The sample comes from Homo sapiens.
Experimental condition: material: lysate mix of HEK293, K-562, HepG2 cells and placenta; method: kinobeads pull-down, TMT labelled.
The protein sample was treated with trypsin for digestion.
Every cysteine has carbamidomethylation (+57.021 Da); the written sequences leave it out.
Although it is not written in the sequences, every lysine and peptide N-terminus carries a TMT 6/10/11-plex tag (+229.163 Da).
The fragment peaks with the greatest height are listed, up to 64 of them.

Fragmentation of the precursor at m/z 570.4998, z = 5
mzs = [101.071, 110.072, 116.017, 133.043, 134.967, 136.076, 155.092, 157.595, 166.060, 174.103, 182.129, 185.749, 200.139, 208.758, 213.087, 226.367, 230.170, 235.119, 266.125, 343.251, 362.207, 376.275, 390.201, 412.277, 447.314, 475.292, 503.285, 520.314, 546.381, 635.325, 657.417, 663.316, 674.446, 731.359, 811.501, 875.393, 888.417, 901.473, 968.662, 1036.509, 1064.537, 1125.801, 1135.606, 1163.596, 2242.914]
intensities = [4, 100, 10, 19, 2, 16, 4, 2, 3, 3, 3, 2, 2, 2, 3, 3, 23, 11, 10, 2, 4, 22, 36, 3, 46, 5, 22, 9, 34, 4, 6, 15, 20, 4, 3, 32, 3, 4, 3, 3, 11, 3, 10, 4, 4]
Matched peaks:
ion	m/z
y1	376.275
y2	447.314
y3	546.381
y4	674.446
y5	811.501
b1	390.201
b2	503.285
b3	663.316
b5	875.393
y4-NH3	657.417
a1	362.207
a2	475.292
a3	635.325
int PD	213.087
int PH	235.119
int HQ	266.125
int PDPHQR	731.359
imm. Q	101.071
imm. H	110.072
imm. C(cam)	133.043
imm. Y	136.076
intact tag	230.170
Best hit: CICPDPHQRPDIGYVHQVAK, probability 99%
Monoisotopic mass: 2847.4678 Da | Matched intensity: 82% | Backbone bonds with an ion: 9 of 19 | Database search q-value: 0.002 | Precursor neutral mass: 2847.463 Da